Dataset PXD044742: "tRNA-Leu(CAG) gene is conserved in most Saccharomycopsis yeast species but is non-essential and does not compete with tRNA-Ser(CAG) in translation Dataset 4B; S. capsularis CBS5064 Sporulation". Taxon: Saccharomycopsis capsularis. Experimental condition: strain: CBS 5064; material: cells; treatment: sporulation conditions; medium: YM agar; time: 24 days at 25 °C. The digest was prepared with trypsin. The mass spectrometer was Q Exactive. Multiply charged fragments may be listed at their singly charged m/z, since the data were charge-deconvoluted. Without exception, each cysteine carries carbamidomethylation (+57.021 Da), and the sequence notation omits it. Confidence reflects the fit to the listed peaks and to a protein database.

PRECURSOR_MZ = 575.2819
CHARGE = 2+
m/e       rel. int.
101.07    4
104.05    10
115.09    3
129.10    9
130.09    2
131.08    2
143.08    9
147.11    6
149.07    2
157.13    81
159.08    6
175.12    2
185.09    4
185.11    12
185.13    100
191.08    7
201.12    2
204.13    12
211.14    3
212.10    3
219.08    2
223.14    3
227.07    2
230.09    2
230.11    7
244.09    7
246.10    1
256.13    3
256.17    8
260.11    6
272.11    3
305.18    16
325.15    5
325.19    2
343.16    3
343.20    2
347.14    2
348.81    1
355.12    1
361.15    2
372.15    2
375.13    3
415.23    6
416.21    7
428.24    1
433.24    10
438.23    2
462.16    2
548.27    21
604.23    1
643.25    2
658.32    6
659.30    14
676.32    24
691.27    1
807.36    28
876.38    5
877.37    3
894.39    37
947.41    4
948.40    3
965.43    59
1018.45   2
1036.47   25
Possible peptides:
* ALASSGGSCP[Oxidation]VK, very low, 35%
* other, medium, 65%
Interpreted peaks:
185.13: b2
157.13: a2
965.43: y10
894.39: y9
807.36: y8
129.10: y1-H2O
256.17: b3
147.11: y1
159.08: int AS
876.38: y9-H2O
877.37: y9-NH3
948.40: y10-NH3
325.19: b4-H2O
130.09: y1-NH3
131.08: int AS-CO
343.20: b4